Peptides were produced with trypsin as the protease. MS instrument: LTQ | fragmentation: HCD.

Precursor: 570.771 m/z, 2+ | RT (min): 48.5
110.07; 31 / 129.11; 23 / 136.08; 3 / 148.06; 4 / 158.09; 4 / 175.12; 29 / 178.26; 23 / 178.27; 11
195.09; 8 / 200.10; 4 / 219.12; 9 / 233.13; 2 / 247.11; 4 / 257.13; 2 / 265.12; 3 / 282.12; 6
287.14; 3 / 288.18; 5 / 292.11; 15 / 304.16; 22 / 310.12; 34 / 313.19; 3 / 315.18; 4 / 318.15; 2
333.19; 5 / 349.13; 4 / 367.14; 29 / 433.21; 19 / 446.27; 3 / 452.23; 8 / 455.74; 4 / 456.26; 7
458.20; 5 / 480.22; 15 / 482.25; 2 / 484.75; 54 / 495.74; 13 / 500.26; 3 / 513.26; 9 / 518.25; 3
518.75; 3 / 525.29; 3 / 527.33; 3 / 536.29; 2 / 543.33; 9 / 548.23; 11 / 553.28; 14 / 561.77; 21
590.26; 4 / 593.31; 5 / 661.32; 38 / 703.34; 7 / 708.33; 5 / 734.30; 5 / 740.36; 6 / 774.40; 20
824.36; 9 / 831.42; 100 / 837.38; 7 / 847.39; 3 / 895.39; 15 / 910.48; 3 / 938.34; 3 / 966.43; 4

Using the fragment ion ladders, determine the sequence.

A neutral mass of 1139.527 Da follows from the precursor at m/z 570.771 with charge 2+.

Reading the y ions from the C-terminus, with water plus a proton (19.018) as the start:
y1 175.12: +156.10 = R
y2 304.16: +129.04 = E
y3 433.21: +129.05 = E
y4 548.23: +115.02 = D
y5 661.32: +113.09 = L/I
y6 774.40: +113.08 = L/I
y7 831.42: +57.02 = G
Step from the final y ion to the whole peptide (MH+): 309.11 = a gap, not read here

b series, read from the N-terminus, beginning at a proton (1.007):
b(n) 310.12: +309.11 = a gap, not read here
b(n) 367.14: +57.02 = G
b(n) 480.22: +113.08 = L/I
b(n) 593.31: +113.09 = L/I
b(n) 837.38: +244.07 = a mass that would fit D + E, or M(+15.99) + P
b(n) 966.43: +129.05 = E
Between the last b ion and the whole peptide (MH+ - H2O): 156.09 = R

Sequence with mass gaps: {309.11}GLLDEER. L stands for leucine or isoleucine, which have the same mass.

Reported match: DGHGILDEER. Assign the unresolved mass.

309.11: DGH, 309.107 by calculation
Total: 1139.521 Da calculated, 1139.527 Da from the precursor.

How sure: firm
Peak annotations:
imm(H): 110.07
y(1)-NH3: 158.09
y(1): 175.12
internal-GH: 195.09
a(3): 282.12
y(2)-NH3: 287.14
b(3)-H2O: 292.11
y(2): 304.16
b(3): 310.12
b(4)-H2O: 349.13
b(4): 367.14
y(3): 433.21
a(5): 452.23
b(5): 480.22
y(8) 2+: 484.75
y(9) 2+: 513.26
y(4): 548.23
parent-H2O 2+: 561.77
b(6): 593.31
y(5): 661.32
y(6): 774.40
y(7): 831.42
b(8): 837.38
b(9): 966.43